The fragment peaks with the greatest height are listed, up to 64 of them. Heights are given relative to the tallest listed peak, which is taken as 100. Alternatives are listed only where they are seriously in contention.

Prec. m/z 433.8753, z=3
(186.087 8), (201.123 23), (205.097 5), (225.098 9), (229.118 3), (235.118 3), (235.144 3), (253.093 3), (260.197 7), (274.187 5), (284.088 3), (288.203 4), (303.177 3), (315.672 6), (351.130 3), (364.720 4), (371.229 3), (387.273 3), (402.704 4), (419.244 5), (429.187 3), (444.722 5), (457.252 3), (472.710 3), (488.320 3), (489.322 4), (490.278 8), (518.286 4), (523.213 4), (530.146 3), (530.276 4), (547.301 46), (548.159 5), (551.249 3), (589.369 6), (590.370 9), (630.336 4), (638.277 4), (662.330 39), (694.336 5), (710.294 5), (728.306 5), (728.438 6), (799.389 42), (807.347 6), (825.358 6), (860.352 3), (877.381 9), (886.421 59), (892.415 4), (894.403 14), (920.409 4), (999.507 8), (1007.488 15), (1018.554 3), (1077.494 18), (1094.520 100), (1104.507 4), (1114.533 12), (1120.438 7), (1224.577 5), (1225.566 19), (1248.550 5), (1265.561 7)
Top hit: GQDISHDQMIR
Estimated confidence: almost certain
PTMs: none; Elemental formula: C52H86N18O19S; Monoisotopic mass: 1298.6037 Da; Precursor mass error: +0.3 ppm; Explained intensity: 46%; Backbone bonds with an ion: 8 of 10; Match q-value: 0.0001; Observed mass: 1298.604 Da; Residues whose order the peaks leave open: G1-Q2, I10-R11
Matched peaks: 886.421 y7; 547.301 y4; 799.389 y6; 662.330 y5; 201.123 IS internal; 1225.566 y10-NH3; 1114.533 y9; 225.098 SH internal; 186.087 b2; 999.507 y8; 1224.577 y10-H2O; 419.244 y3; 288.203 y2; 530.276 y4-NH3; 284.088 b3-NH3; 253.093 HD internal; 229.118 DI internal

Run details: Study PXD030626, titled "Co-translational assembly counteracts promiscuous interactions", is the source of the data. The sample was taken from Saccharomyces cerevisiae. Sample details: material: affinity pull-down eluate. enzyme=trypsin. MS instrument: Orbitrap Fusion Lumos. Fragment m/z values are singly charged equivalents where a charge could be assigned, and as recorded otherwise.